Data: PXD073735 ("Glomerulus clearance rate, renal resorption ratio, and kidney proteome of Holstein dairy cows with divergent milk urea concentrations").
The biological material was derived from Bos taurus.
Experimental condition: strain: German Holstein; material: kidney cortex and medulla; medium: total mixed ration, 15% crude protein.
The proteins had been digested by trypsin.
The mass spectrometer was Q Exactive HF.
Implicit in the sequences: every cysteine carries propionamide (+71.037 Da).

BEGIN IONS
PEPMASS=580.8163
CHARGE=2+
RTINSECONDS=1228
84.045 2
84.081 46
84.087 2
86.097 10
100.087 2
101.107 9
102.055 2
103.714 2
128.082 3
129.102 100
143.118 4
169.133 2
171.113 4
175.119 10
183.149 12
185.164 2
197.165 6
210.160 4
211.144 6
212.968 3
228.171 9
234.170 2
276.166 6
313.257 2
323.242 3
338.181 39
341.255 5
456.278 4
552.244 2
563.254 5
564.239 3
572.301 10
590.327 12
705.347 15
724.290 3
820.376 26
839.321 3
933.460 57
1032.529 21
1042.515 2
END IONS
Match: KVIDDTNVTR, very strong, 99%
Modifications: none
Monoisotopic mass: 1159.6197 Da
Error: -1.4 ppm
Explained intensity: 55%
Backbone bonds with an ion: 7 of 9
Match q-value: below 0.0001
Protein match: KRT18 protein (KRT18, A6H7D3)
Position in protein: 199-208
Organism: Bos taurus
Order not fixed by the main ion series: T6-V8
Marked peaks: 84.081 -> imm(K-17) | 86.097 -> imm(L/I) | 101.107 -> a1 | 175.119 -> y1 | 210.160 -> b2-18 | 211.144 -> b2-17 | 228.171 -> b2 | 276.166 -> y2 | 313.257 -> a3 | 323.242 -> b3-18 | 341.255 -> b3 | 456.278 -> b4 | 572.301 -> precursor-17^2+ | 590.327 -> y5 | 705.347 -> y6 | 820.376 -> y7 | 933.460 -> y8 | 1032.529 -> y9